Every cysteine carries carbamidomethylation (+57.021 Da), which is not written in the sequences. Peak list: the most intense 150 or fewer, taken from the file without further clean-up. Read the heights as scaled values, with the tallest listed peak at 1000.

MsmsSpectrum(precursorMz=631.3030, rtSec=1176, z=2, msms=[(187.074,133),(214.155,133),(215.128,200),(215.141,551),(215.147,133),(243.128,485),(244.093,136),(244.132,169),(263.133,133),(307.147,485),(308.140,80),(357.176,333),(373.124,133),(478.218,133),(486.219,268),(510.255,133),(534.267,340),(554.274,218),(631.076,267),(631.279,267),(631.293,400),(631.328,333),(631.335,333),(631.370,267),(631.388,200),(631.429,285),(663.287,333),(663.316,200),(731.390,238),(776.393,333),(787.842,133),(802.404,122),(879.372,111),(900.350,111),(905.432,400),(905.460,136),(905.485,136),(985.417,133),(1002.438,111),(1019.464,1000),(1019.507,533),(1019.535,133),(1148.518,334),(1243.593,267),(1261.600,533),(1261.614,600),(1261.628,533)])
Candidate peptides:
  IENELEQVCK [99%]
PTMs: only the fixed ones
Molecular formula: C52H88N14O20S
Share of listed intensity explained: 44%
Bond coverage: 7 of 9
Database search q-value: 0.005
Observed mass: 1260.591 Da
Stretches of unproven order: Q7-V8, C9-K10
Fragment annotation: y2+ +CK at 307.147; y4+ +QV at 534.267; y5+ +E at 663.316; y6+ +L at 776.393; y7+ +E at 905.432; y8+ +N at 1019.464; y9+ +E at 1148.518; b2+ +IE at 243.128; b3+ +N at 357.176; b4+ +E at 486.219; y8-NH3+ at 1002.438; a2+ at 215.141; precursor+ at 1261.600; int EN at 244.093; b2+ iso1 at 244.132

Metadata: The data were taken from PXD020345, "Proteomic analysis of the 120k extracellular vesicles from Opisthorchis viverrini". Organism(s): Opisthorchis viverrini. The sample: material: 120k extracellular vesicles from adult worm excretory/secretory products; medium: RPMI 1640 with 1% glucose; fraction: gel slice 4. The proteins had been digested by trypsin. Instrument for these spectra: TripleTOF 6600.